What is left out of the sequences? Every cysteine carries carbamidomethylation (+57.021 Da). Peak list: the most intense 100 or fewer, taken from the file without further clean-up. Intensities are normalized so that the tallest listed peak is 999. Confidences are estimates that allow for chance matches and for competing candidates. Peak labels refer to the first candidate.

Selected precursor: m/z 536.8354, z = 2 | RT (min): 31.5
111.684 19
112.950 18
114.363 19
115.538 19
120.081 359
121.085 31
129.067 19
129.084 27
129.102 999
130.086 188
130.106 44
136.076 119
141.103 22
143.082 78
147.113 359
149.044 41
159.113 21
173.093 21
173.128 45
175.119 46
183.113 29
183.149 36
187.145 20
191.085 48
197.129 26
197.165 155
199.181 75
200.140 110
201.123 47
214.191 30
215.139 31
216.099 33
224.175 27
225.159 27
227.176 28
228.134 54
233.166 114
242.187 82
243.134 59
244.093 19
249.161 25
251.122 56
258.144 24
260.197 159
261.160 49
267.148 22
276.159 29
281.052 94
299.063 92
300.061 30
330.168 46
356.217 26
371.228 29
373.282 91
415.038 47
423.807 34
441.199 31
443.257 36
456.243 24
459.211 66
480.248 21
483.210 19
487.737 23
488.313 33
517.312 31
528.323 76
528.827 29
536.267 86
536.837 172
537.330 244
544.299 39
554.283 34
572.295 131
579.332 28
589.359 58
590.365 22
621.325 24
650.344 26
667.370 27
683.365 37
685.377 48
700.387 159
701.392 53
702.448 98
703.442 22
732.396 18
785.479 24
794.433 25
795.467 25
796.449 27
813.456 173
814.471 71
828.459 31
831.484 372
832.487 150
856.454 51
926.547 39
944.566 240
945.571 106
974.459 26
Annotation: y1 at 147.113, y2 at 260.197, y3 at 373.282, y4 at 488.313, y5 at 589.359, y6 at 702.448, y7 at 831.484, y8 at 944.566, b2 at 242.187, b3 at 371.228, b6 at 700.387, b8 at 926.547, y1-H2O at 129.102, y1-NH3 at 130.086, b2-H2O at 224.175, b2-NH3 at 225.159, b6-NH3 at 683.365, b7-H2O at 795.467, b7-NH3 at 796.449, a2 at 214.191, precursor-NH3^2 at 528.323, precursor^2 at 536.837, internal-LTD at 330.168, internal-IEL at 356.217, internal-ELTD at 459.211, y1-H2O iso1 at 130.106, precursor-NH3^2 iso1 at 528.827, y5 iso1 at 590.365, b6 iso1 at 701.392, y7 iso1 at 832.487, y8 iso1 at 945.571
Candidate sequences:
#1 KIELTDILK [99%]
Modified residues: none | Chemical formula: C49H89N11O15 | Calculated mass: 1071.6540 Da | Backbone bonds with an ion: 8 of 8 | Measured neutral mass: 1071.656 Da | Stretches of unproven order: none

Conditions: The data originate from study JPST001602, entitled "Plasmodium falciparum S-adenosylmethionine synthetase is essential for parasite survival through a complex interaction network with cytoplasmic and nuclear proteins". Experimental condition: organism: Plasmodium falciparum; strain: NF54; extract: streptavidin pull-down of biotinylated proteins; method: nanoLC-MS/MS Orbitrap Exploris 480 DDA positive mode. Enzymatic digestion was performed using trypsin. Fragmentation used: HCD.